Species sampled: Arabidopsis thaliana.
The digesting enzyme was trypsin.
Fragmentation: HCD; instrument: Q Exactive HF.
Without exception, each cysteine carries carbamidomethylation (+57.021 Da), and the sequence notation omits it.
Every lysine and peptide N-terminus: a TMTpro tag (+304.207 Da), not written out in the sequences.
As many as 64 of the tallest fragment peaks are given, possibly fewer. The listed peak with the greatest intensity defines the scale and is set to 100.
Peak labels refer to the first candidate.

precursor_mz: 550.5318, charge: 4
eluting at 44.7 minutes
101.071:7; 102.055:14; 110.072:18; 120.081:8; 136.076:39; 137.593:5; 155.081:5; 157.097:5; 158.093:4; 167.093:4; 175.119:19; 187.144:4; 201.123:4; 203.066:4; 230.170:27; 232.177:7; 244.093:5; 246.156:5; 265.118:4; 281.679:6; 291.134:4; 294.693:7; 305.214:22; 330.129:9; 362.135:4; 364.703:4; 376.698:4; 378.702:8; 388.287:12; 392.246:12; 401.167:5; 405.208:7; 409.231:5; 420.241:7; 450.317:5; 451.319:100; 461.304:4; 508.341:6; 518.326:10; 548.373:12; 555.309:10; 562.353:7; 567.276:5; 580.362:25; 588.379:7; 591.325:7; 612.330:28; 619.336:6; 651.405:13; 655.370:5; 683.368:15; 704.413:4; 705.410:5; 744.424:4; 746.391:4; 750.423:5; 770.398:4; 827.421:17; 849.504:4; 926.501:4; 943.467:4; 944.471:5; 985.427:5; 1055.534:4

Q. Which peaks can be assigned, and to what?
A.
451.319 y1
580.362 y2
651.405 y3
392.246 b1
555.309 b2
612.330 b3
683.368 b4
770.398 b5
827.421 b6
1055.534 b8
562.353 y2-18
281.679 y2-18^2+
655.370 a4
157.097 internal-GV
203.066 internal-SD
244.093 internal-DQ
101.071 immonium Q
102.055 immonium E
136.076 immonium Y
305.214 intact tag

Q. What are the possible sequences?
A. SYGASGVEYSDQAEK
P(correct): 99%
Alternatives: none close

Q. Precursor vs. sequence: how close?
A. Calculated m/z: 550.5320; error: -0.3 ppm.

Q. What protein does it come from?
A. Formate--tetrahydrofolate ligase (THFS, Q9SPK5), residues 532 to 546; it is shared, with other genes numbering 3.

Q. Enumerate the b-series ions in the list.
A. b1, b2, b3, b4, b5, b6 and b8.